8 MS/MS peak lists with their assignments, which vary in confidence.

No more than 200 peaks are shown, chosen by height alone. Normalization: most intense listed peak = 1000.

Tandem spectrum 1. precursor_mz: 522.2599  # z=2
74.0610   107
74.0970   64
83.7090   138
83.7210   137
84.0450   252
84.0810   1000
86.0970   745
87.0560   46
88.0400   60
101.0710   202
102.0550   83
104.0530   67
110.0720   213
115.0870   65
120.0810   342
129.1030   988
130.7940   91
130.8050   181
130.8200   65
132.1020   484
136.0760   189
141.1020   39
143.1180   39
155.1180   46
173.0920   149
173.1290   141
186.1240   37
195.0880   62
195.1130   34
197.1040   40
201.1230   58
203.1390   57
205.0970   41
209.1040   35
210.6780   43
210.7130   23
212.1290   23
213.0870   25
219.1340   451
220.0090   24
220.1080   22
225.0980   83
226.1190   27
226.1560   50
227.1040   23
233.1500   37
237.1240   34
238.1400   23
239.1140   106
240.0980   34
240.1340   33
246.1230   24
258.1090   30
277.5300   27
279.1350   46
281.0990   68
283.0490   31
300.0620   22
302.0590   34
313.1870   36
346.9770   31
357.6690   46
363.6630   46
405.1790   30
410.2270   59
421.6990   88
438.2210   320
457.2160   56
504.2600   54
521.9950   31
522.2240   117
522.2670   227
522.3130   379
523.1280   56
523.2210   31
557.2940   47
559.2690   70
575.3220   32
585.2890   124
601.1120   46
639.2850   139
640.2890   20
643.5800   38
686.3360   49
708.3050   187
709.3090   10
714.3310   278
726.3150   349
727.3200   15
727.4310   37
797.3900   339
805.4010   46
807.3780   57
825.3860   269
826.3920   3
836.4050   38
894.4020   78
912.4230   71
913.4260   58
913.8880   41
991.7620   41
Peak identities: 132.1020 y1 +L; 219.1340 y2 +S; 805.4010 y7; 239.1140 b2 +TH; 639.2850 b5 +RED; 726.3150 b6 +S; 363.6630 b6++; 825.3860 b7 +V; 912.4230 b8 +S; 201.1230 y2-H2O; 708.3050 b6-H2O; 807.3780 b7-H2O; 894.4020 b8-H2O; 74.0610 a1; 797.3900 a7; 84.0450 immonium E-H2O; 86.0970 immonium L/I; 88.0400 immonium D; 102.0550 immonium E; 110.0720 immonium H; 640.2890 b5 iso1; 709.3090 b6-H2O iso1; 727.3200 b6 iso1; 826.3920 b7 iso1; 913.4260 b8 iso1
What it could be: {"THREDSVSL": 0.99}
Error: +0.9 ppm; Taxon: Homo sapiens; Observed mass: 1042.505 Da

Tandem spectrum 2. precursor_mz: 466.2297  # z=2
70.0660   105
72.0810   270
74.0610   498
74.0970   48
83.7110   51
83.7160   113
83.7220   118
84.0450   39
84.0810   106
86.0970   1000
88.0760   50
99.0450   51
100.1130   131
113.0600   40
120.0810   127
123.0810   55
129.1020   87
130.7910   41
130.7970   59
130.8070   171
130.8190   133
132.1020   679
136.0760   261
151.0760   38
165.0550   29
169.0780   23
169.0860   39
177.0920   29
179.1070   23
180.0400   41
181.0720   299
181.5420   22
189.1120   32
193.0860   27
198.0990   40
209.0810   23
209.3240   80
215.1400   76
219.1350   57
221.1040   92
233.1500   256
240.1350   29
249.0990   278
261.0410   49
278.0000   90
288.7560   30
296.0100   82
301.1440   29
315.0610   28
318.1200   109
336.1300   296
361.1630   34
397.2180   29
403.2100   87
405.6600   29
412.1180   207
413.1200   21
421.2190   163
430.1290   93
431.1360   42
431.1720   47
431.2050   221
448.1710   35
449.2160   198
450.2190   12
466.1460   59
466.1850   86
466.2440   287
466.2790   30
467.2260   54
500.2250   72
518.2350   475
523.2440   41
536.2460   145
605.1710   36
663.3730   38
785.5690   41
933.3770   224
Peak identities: 132.1020 y1 +L; 233.1500 y2 +T; 249.0990 b2 +[-17.0265]-QH; 336.1300 b3 +S; 449.2160 b4 +I; 536.2460 b5 +S; 215.1400 y2-H2O; 318.1200 b3-H2O; 431.2050 b4-H2O; 518.2350 b5-H2O; 84.0450 a1; 221.1040 a2; 421.2190 a4; 74.0610 immonium T; 86.0970 immonium L/I; 136.0760 immonium Y; 450.2190 b4 iso1
What it could be: {"[-17.0265]-QHSISYTL": 0.99}
Error: +0.2 ppm; Observed mass: 930.445 Da

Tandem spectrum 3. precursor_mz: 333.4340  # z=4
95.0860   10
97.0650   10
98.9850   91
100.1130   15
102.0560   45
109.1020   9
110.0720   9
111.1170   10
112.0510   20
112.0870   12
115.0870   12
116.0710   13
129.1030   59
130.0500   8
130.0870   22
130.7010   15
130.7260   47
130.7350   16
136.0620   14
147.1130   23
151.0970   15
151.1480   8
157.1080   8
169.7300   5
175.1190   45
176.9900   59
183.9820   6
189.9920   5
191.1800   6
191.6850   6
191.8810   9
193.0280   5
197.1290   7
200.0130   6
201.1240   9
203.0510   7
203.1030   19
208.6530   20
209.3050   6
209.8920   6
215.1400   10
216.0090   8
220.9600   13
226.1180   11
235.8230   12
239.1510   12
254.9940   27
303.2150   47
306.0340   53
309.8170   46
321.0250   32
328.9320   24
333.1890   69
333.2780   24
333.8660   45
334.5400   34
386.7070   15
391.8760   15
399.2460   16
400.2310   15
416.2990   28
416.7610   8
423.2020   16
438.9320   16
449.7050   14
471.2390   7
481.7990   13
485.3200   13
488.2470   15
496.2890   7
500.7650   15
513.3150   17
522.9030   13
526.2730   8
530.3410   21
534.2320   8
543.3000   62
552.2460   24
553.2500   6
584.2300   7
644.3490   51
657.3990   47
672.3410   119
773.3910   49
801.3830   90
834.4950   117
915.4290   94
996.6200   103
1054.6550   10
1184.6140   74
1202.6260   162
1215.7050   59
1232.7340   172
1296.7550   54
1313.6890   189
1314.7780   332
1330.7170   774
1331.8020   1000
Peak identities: 147.1130 y1 +K; 303.2150 y2 +R; 416.2990 y3 +L; 208.6530 y3++; 530.3410 y4 +N; 157.1080 b2++ +RR; 543.3000 b4 +TE; 672.3410 b5 +E; 801.3830 b6 +E; 915.4290 b7 +N; 1184.6140 b9 +LR; 129.1030 y1-H2O; 130.0870 y1-NH3; 513.3150 y4-NH3; 526.2730 b4-NH3; 449.7050 b7-NH3++; 644.3490 a5; 773.3910 a6; 328.9320 p-H2O++++; 1330.7170 p; 102.0560 immonium E; 112.0870 immonium R-NH3
What it could be: {"RRTEEENLRK": 0.90}
Error: -3.3 ppm; Taxon: Homo sapiens; Observed mass: 1329.707 Da

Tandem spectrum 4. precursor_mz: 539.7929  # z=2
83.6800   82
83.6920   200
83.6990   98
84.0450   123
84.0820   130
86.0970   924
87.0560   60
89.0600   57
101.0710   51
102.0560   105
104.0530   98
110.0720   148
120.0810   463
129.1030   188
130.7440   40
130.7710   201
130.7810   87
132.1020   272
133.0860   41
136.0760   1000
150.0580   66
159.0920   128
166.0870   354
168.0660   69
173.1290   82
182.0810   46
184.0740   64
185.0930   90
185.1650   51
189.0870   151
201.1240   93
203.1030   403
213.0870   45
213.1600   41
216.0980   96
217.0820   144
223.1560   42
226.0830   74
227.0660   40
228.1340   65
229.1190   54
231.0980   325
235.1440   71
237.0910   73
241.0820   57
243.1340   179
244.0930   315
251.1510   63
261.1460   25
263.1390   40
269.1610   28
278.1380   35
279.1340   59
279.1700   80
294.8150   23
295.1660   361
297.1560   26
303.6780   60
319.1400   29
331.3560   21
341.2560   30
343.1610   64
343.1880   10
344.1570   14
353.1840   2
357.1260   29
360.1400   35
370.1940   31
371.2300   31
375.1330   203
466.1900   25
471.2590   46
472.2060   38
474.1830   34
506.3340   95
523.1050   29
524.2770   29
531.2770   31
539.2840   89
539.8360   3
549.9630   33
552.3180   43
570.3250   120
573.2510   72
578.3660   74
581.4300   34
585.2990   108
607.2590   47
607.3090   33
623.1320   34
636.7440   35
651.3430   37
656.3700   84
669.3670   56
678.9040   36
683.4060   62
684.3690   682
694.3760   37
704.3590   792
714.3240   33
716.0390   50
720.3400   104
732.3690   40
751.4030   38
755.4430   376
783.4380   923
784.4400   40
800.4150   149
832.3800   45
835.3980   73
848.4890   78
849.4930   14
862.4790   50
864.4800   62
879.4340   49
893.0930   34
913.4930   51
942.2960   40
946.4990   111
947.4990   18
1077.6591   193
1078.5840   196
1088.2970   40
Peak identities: 166.0870 y1 +F; 279.1700 y2 +L; 506.3340 y4 +KV; 848.4890 y7 +ENV; 231.0980 b2 +TE; 360.1400 b3 +E; 474.1830 b4 +N; 573.2510 b5 +V; 800.4150 b7 +KV; 913.4930 b8 +L; 213.0870 b2-H2O; 203.1030 a2; 531.2770 p-NH3++; 1078.5840 p; 341.2560 int. KVL; 343.1610 int. ENV; 471.2590 int. ENVK; 472.2060 int. EENV; 84.0450 immonium E-H2O; 84.0820 immonium K-NH3; 86.0970 immonium L/I; 87.0560 immonium N; 102.0560 immonium E; 120.0810 immonium F; 849.4930 y7 iso1
What it could be: {"TEENVKVLF": 0.99}
Error: +0.6 ppm; Taxon: Homo sapiens; Observed mass: 1077.571 Da

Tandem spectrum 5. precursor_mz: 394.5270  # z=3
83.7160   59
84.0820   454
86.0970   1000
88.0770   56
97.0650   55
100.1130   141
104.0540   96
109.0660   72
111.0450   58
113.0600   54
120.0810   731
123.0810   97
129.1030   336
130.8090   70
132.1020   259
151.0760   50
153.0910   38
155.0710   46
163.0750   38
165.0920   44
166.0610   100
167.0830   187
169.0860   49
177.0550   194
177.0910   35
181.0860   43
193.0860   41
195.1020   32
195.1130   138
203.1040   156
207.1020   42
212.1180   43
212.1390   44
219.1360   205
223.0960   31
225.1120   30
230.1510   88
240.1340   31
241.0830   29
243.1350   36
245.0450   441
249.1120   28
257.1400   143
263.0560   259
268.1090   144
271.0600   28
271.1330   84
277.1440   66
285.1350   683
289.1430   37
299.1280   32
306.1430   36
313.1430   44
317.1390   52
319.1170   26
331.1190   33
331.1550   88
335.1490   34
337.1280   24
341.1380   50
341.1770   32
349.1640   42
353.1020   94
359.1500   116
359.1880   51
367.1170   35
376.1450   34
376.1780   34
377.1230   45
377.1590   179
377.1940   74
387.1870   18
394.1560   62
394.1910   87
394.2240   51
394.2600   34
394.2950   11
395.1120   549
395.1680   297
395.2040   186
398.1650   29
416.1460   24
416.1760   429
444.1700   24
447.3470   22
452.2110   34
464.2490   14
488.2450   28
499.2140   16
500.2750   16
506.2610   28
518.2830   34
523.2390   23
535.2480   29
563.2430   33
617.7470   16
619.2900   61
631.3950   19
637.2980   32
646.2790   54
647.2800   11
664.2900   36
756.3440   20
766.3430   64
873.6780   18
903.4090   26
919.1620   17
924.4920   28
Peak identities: 132.1020 y1 +L; 518.2830 y4 +KEE; 285.1350 b2 +FH; 416.1760 b3 +M; 563.2430 b4 +F; 664.2900 b5 +T; 243.1350 y2-H2O; 500.2750 y4-H2O; 398.1650 b3-H2O; 646.2790 b5-H2O; 452.2110 b7-H2O++; 257.1400 a2; 535.2480 a4; 387.1870 int. KEE; 506.2610 int. FTKE; 84.0820 immonium K-NH3; 86.0970 immonium L/I; 104.0540 immonium M; 120.0810 immonium F; 647.2800 b5-H2O iso1
What it could be: {"FHMFTKEEL": 0.99}
Error: +0.4 ppm; Taxon: Homo sapiens; Observed mass: 1180.559 Da

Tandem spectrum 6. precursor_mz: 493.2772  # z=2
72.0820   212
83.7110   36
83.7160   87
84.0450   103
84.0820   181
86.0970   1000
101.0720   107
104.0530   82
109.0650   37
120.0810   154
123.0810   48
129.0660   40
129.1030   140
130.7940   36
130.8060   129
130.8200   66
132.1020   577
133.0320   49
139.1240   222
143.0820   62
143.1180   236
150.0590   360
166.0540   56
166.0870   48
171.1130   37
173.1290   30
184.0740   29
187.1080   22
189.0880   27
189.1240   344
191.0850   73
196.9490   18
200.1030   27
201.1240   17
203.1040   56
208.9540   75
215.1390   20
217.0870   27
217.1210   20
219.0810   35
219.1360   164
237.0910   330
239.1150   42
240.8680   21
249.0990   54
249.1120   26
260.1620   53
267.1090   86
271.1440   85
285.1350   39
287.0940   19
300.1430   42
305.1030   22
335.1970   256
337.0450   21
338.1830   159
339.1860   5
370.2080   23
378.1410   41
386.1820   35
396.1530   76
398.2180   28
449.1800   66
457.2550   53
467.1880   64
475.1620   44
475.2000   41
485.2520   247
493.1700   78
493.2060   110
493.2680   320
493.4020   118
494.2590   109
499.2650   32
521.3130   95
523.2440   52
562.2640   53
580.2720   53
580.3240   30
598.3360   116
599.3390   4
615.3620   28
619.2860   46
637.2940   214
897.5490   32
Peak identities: 132.1020 y1 +L; 189.1240 y2 +G; 260.1620 y3 +A; 201.1240 b2 +VT; 338.1830 b3 +H; 485.2520 b4 +F; 598.3360 b5 +I; 171.1130 y2-H2O; 370.2080 y4-H2O; 580.3240 b5-H2O; 173.1290 a2; 457.2550 a4; 386.1820 int. THF; 398.2180 int. HFI; 499.2650 int. THFI; 72.0820 immonium V; 84.0450 immonium Q-NH3; 86.0970 immonium L/I; 101.0720 immonium Q; 120.0810 immonium F; 339.1860 b3 iso1; 599.3390 b5 iso1
What it could be: {"VTHFIQAGL": 0.99}
Error: +0.6 ppm; Taxon: Homo sapiens; Observed mass: 984.540 Da

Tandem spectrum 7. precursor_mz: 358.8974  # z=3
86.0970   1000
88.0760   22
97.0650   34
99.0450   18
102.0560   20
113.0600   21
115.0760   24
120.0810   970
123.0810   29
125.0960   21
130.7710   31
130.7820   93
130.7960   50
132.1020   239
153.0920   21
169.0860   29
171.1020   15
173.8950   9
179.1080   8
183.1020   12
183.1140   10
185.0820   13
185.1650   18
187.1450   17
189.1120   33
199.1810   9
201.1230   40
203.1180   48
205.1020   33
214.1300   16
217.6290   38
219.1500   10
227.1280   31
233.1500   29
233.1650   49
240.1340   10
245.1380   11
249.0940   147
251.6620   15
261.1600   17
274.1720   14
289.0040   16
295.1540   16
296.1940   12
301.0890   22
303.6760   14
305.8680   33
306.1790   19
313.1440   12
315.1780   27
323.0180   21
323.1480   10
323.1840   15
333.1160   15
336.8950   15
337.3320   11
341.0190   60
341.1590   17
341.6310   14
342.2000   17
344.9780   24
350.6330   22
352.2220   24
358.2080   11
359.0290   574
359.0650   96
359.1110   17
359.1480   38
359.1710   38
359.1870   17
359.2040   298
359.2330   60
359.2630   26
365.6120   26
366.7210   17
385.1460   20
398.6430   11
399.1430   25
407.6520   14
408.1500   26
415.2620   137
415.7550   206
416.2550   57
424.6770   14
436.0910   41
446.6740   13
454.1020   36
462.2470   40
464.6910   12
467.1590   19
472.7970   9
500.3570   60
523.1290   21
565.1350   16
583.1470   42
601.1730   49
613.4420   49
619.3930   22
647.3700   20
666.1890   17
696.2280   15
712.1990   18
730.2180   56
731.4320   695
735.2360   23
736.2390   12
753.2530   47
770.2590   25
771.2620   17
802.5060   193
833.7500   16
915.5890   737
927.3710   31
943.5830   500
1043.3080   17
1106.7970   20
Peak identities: 132.1020 y1 +I; 500.3570 y4 +RVL; 613.4420 y5 +L; 214.1300 b2 +GR; 315.1780 b3 +T; 462.2470 b4 +F; 731.4320 b6 +LR; 415.7550 b7++ +V; 943.5830 b8 +L; 915.5890 a8; 233.1650 int. FL-CO; 261.1600 int. FL; 86.0970 immonium L/I; 120.0810 immonium F; 416.2550 b7++ iso1
What it could be: {"GRTFLRVLI": 0.75, "GRTFLRVLL": 0.25}
The I/L forms fit the peaks equally well.
Observed mass: 1073.670 Da

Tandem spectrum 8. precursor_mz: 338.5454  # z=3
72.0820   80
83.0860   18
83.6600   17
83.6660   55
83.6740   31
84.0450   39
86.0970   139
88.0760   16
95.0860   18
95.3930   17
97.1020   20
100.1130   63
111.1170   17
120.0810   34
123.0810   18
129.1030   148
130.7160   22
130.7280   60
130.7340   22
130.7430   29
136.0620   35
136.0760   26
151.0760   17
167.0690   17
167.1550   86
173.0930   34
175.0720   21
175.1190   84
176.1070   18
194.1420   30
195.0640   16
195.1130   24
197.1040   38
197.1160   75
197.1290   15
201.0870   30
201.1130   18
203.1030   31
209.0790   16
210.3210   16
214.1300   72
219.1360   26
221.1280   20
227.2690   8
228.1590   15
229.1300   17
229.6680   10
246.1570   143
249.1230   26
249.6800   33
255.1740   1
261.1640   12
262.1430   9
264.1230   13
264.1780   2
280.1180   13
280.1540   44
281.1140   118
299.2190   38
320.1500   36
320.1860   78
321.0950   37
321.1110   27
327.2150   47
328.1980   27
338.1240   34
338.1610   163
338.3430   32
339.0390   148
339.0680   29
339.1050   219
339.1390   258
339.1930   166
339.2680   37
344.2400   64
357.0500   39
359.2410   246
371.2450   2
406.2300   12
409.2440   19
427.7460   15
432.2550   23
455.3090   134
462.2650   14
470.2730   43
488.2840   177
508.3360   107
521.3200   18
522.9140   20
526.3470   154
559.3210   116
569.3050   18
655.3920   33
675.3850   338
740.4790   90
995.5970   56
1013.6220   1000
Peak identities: 175.1190 y1 +R; 246.1570 y2 +A; 359.2410 y3 +I; 488.2840 y4 +E; 559.3210 y5 +A; 214.1300 b2 +GR; 327.2150 b3 +L; 455.3090 b4 +K; 228.1590 b4++; 526.3470 b5 +A; 655.3920 b6 +E; 328.1980 b6++; 229.1300 y2-NH3; 470.2730 y4-H2O; 197.1040 b2-NH3; 508.3360 b5-H2O; 299.2190 a3; 1013.6220 p; 84.0450 immonium E-H2O; 86.0970 immonium L/I
What it could be: {"GRLKAEIAR": 0.99}
Error: +0.2 ppm; Taxon: Homo sapiens; Observed mass: 1012.614 Da

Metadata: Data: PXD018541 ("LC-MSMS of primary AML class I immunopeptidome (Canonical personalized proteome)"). Taxonomy: Homo sapiens. The peptides were measured without protease digestion. Data acquired on Q Exactive HF.